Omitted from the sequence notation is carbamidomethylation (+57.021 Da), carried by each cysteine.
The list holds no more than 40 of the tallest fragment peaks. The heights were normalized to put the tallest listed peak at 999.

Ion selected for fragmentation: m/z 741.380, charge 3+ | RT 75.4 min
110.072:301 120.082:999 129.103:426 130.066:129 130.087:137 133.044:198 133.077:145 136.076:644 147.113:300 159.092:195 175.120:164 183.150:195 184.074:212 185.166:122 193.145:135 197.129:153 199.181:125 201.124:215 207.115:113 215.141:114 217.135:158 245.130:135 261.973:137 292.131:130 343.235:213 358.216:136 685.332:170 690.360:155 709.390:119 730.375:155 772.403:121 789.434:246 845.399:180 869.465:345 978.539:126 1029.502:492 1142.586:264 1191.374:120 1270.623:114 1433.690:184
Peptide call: FPLFNAVYQICFQNHPVK (prob. 99%)
Mods: only the fixed ones; Chemical formula: C106H152N26O25S; Calculated mass: 2221.1143 Da; Precursor neutral mass: 2221.118 Da; Residues the ladder does not order: F1-P2, F4-A6, F12-H15, P16-V17
Fragment annotation: y1 (147.113), y3 (343.235), y7 (869.465), y8 (1029.502), y9 (1142.586), y10 (1270.623), y11 (1433.690), b2 (245.130), b3 (358.216), b6 (690.360), b7 (789.434), y1-H2O (129.103), y1-NH3 (130.087), b7-NH3 (772.403), a2 (217.135), int. PV (197.129), int. YQ (292.131), immonium H (110.072), immonium F (120.082), immonium C(cam) (133.044), immonium Y (136.076)

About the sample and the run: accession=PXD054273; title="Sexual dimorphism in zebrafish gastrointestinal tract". Origin (species): Danio rerio. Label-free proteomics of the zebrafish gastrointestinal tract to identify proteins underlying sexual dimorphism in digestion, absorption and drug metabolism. The digestion used trypsin. The measurements used Q Exactive HF as the mass spectrometer and HCD for fragmentation.